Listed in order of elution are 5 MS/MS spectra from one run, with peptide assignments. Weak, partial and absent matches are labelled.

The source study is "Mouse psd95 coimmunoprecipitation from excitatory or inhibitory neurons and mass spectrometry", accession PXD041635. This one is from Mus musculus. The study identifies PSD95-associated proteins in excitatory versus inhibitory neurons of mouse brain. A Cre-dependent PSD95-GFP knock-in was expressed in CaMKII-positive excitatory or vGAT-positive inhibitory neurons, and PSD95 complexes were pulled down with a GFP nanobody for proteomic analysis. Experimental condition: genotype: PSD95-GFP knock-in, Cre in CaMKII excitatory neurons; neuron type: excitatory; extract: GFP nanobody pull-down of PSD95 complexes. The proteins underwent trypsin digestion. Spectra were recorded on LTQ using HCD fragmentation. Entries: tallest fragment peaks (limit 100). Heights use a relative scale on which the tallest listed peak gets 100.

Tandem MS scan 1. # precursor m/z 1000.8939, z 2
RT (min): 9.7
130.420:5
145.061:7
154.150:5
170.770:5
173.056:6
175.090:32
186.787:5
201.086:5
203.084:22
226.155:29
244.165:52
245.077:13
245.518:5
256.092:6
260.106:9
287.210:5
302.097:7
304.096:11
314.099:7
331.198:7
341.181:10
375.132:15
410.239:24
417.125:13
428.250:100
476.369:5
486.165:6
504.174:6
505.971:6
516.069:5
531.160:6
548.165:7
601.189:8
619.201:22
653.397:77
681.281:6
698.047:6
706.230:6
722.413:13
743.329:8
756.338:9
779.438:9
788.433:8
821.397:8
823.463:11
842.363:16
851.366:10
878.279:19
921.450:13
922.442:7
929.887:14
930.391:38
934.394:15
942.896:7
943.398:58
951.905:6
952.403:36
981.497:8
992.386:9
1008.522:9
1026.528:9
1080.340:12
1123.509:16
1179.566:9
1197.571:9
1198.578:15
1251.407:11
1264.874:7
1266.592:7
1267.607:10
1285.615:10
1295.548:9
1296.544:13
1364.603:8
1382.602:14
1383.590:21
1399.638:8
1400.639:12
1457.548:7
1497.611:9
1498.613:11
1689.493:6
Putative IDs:
* AMGDEDSGDSDTS[+79.9663]PKPSPK (prob. 98%)
Modified residues: phosphorylation on S13 | Theoretical neutral mass: 1999.7718 Da | Protein's organism: Mus musculus
Peaks accounted for: 145.061 [internal SG], 173.056 [internal GD], 175.090 [a2], 203.084 [b2], 226.155 [y2-18], 244.165 [y2], 245.077 [internal DE], 260.106 [b3], 302.097 [internal GDE], 304.096 [internal MGD], 331.198 [y3], 375.132 [b4], 410.239 [y4-18], 417.125 [internal GDED], 428.250 [y4], 486.165 [b5-18], 504.174 [b5], 601.189 [b6-18], 619.201 [b6], 653.397 [y6], 706.230 [b7], 722.413 [y7-98], 823.463 [y8-98], 878.279 [b9], 921.450 [y8], 951.905 [prec-98^2], 992.386 [prec-17^2], 1080.340 [b11], 1123.509 [y10], 1197.571 [y12-98], 1295.548 [y12], 1296.544 [y12 13C], 1399.638 [y14-98], 1400.639 [y14-98 13C], 1497.611 [y14], 1498.613 [y14 13C]

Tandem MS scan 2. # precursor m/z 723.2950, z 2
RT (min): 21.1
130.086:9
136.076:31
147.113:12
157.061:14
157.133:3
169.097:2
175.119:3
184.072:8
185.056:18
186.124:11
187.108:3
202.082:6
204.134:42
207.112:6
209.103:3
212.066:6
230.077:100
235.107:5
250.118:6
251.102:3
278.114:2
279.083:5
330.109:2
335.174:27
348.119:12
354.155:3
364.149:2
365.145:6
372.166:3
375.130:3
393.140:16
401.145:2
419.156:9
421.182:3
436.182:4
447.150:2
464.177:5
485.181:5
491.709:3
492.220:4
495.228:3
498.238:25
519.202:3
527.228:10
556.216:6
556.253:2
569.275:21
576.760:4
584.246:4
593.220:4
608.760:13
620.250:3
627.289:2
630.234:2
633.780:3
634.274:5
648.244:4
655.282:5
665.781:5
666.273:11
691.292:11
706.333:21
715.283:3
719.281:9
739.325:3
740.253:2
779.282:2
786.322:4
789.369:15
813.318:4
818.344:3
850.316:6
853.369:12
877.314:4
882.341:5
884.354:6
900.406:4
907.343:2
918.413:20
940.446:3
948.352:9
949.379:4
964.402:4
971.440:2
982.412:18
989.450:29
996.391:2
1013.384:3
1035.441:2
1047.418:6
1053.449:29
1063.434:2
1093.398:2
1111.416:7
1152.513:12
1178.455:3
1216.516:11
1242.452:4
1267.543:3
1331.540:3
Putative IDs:
* NN[+0.9840]YAEM[+15.9949]HAYMGK (prob. 70%)
* N[+0.9840]NYAEM[+15.9949]HAYMGK (prob. 30%)
Protein's organism: Mus musculus
Peaks accounted for (top candidate): 130.086 [y1-17], 136.076 [Imm-Y], 147.113 [y1], 186.124 [y2-18], 187.108 [y2-17], 202.082 [a2], 204.134 [y2], 207.112 [internal YA-28], 209.103 [internal HA], 212.066 [b2-18], 230.077 [b2], 235.107 [internal YA], 335.174 [y3], 348.119 [internal AEM[+15.9949]], 364.149 [internal YAE], 365.145 [a3], 372.166 [internal HAY], 375.130 [b3-18], 393.140 [b3], 436.182 [a4], 447.150 [b4-17], 464.177 [b4], 485.181 [internal AEM[+15.9949]H], 491.709 [y8^2], 495.228 [y9-64^2], 498.238 [y4], 519.202 [internal M[+15.9949]HAY], 527.228 [y9^2], 556.216 [b9^2], 569.275 [y5], 576.760 [y10-64^2], 593.220 [b5], 608.760 [y10^2], 634.274 [y11-64^2], 666.273 [y11^2], 691.292 [prec-64^2], 706.333 [y6], 740.253 [b6], 789.369 [y7-64], 813.318 [b7-64], 853.369 [y7], 877.314 [b7], 884.354 [b8-64], 918.413 [y8-64], 948.352 [b8], 964.402 [y8-18], 982.412 [y8], 989.450 [y9-64], 1035.441 [y9-18], 1047.418 [b9-64], 1053.449 [y9], 1093.398 [b9-18], 1111.416 [b9], 1152.513 [y10-64], 1178.455 [b10-64], 1216.516 [y10], 1242.452 [b10], 1267.543 [y11-64], 1331.540 [y11]

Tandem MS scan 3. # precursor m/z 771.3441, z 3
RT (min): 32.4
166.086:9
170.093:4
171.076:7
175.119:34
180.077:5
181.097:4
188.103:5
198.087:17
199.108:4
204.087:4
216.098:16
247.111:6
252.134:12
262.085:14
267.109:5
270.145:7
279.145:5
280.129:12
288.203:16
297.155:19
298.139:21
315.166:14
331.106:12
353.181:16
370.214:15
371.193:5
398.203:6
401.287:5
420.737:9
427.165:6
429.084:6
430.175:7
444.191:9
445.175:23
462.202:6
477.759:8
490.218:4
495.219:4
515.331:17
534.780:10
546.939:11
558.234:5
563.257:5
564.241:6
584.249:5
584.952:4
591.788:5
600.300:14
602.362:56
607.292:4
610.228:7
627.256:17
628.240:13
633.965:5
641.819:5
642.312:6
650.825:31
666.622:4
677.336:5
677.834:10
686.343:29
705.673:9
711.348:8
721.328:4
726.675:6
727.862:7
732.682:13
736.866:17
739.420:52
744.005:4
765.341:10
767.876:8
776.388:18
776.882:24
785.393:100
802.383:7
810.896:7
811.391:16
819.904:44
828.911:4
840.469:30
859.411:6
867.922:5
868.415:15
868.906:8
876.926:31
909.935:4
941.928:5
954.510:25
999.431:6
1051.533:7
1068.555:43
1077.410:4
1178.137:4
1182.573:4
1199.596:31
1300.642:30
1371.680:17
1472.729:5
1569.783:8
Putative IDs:
* QSVM[+15.9949]NS[+79.9663]PTATMNNTHSNILR (prob. 98%)
Modified residues: oxidation on M4 and phosphorylation on S6 | Theoretical neutral mass: 2311.0086 Da | Protein's organism: Mus musculus
Peaks accounted for: 175.119 [y1], 181.097 [internal PT-18], 188.103 [a2], 198.087 [b2-18], 199.108 [internal PT], 216.098 [b2], 247.111 [internal VM[+15.9949]], 252.134 [internal PTA-18], 262.085 [internal M[+15.9949]N], 270.145 [internal PTA], 288.203 [y2], 297.155 [b3-18], 298.139 [b3-17], 315.166 [b3], 370.214 [y6^2], 371.193 [internal PTAT], 398.203 [b4-64], 401.287 [y3], 420.737 [y7^2], 429.084 [internal M[+15.9949]NS[+79.9663]], 444.191 [b4-18], 445.175 [b4-17], 462.202 [b4], 477.759 [y8^2], 515.331 [y4], 534.780 [y9^2], 558.234 [b5-18], 591.788 [y10-17^2], 600.300 [y10^2], 602.362 [y5], 641.819 [y11-18^2], 642.312 [y11-17^2], 650.825 [y11^2], 666.622 [y17^3], 677.336 [y12-18^2], 677.834 [y12-17^2], 686.343 [y12^2], 727.862 [y13-18^2], 736.866 [y13^2], 739.420 [y6], 765.341 [prec-18^3], 776.388 [y14-18^2], 776.882 [y14-17^2], 785.393 [y14^2], 819.904 [y15-98^2], 840.469 [y7], 876.926 [y16-98^2], 954.510 [y8], 999.431 [y17^2], 1051.533 [y9-17], 1068.555 [y9], 1182.573 [y10-17], 1199.596 [y10], 1300.642 [y11], 1371.680 [y12], 1472.729 [y13], 1569.783 [y14]

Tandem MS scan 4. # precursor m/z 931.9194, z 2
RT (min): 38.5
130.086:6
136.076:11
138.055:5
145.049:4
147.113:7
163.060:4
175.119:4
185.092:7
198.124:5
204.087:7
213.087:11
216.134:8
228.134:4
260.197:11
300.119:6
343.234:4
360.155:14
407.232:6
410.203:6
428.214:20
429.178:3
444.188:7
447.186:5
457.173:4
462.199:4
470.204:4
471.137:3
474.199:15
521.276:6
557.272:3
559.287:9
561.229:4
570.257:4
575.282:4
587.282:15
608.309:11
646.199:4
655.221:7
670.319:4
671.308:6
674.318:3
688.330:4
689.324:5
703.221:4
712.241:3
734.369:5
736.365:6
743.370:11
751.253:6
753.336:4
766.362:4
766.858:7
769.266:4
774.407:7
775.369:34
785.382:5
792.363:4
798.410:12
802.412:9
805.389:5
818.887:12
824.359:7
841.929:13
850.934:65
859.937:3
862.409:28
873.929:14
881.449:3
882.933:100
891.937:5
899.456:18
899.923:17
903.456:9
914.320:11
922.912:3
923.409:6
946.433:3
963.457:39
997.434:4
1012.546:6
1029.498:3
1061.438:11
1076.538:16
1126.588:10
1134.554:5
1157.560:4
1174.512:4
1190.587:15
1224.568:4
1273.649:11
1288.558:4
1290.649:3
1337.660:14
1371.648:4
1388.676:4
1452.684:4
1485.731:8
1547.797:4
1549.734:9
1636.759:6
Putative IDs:
* KSPDFNLTGS[+79.9663]QSNM[+15.9949]LK (prob. 98%)
Modified residues: phosphorylation on S10 and oxidation on M14 | Theoretical neutral mass: 1861.8281 Da | Protein's organism: Mus musculus
Peaks accounted for: 130.086 [y1-17], 147.113 [y1], 185.092 [internal SP], 198.124 [b2-18], 213.087 [internal PD], 216.134 [b2], 228.134 [internal NL], 260.197 [y2], 300.119 [internal SPD], 343.234 [y3-64], 360.155 [internal PDF], 407.232 [y3], 410.203 [b4-18], 428.214 [b4], 447.186 [internal SPDF], 462.199 [internal SNM[+15.9949]L], 474.199 [internal PDFN], 521.276 [y4], 557.272 [b5-18], 575.282 [b5], 587.282 [internal PDFNL], 608.309 [y5], 671.308 [b6-18], 688.330 [internal PDFNLT], 689.324 [b6], 736.365 [y6], 753.336 [b14-98^2], 775.369 [y14-98^2], 785.382 [b7-17], 792.363 [y14-64^2], 802.412 [b7], 805.389 [y7-98], 818.887 [y15-98^2], 824.359 [y14^2], 862.409 [y8-98], 882.933 [prec-98^2], 899.923 [prec-64^2], 903.456 [b8], 922.912 [prec-18^2], 923.409 [prec-17^2], 963.457 [y9-98], 997.434 [y9-64], 1029.498 [b10-98], 1061.438 [y9], 1076.538 [y10-98], 1157.560 [b11-98], 1174.512 [y10], 1190.587 [y11-98], 1224.568 [y11-64], 1288.558 [y11], 1337.660 [y12-98], 1452.684 [y13-98], 1549.734 [y14-98], 1636.759 [y15-98]

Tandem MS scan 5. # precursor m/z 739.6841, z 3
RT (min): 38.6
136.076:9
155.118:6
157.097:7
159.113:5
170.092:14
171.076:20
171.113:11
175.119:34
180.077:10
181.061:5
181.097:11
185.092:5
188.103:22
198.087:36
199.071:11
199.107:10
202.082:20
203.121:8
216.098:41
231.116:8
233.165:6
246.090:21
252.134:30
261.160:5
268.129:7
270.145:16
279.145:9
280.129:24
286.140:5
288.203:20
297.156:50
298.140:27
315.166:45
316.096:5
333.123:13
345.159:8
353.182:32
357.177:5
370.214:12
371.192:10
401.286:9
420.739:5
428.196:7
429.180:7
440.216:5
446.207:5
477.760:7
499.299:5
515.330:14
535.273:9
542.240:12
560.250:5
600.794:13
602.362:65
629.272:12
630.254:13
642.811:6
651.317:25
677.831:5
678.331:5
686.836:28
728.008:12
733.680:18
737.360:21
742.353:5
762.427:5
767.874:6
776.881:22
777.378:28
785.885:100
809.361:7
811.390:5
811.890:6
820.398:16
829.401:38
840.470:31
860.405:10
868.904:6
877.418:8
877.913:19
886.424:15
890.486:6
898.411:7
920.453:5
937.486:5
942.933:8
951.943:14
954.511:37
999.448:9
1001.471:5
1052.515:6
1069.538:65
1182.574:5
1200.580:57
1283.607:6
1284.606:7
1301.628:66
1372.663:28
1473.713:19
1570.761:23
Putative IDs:
* QSVMNSPTATMN[+0.9840]NTHSNILR (prob. 99%)
Modified residues: deamidation on N12 | Theoretical neutral mass: 2216.0314 Da | Protein's organism: Mus musculus
Peaks accounted for: 157.097 [internal SP-28], 171.113 [internal PT-28], 175.119 [y1], 181.097 [internal PT-18], 185.092 [internal SP], 188.103 [a2], 198.087 [b2-18], 199.071 [b2-17], 199.107 [internal PT], 202.082 [internal NS], 203.121 [internal VM-28], 216.098 [b2], 231.116 [internal VM], 246.090 [internal MN], 252.134 [internal PTA-18], 268.129 [internal SPT-18], 270.145 [internal PTA], 286.140 [internal SPT], 288.203 [y2], 297.156 [b3-18], 298.140 [b3-17], 315.166 [b3], 333.123 [internal MNS], 345.159 [internal VMN], 357.177 [internal SPTA], 370.214 [y6^2], 371.192 [internal PTAT], 401.286 [y3], 420.739 [y7^2], 428.196 [b4-18], 429.180 [b4-17], 446.207 [b4], 477.760 [y8^2], 515.330 [y4], 535.273 [y9^2], 542.240 [b5-18], 560.250 [b5], 600.794 [y10^2], 602.362 [y5], 629.272 [b6-18], 630.254 [b6-17], 651.317 [y11^2], 677.831 [y12-18^2], 678.331 [y12-18^2 13C], 686.836 [y12^2], 733.680 [prec-18^3], 737.360 [y13^2], 776.881 [y14-18^2], 777.378 [y14-17^2], 785.885 [y14^2], 820.398 [y15-18^2], 829.401 [y15^2], 840.470 [y7], 877.418 [y16-18^2], 877.913 [y16-17^2], 886.424 [y16^2], 898.411 [b9-18], 937.486 [y8-17], 942.933 [y17-18^2], 951.943 [y17^2], 954.511 [y8], 999.448 [b10-18], 1001.471 [y18^2], 1052.515 [y9-17], 1069.538 [y9], 1182.574 [y10-18], 1200.580 [y10], 1283.607 [y11-18], 1284.606 [y11-17], 1301.628 [y11], 1372.663 [y12], 1473.713 [y13], 1570.761 [y14]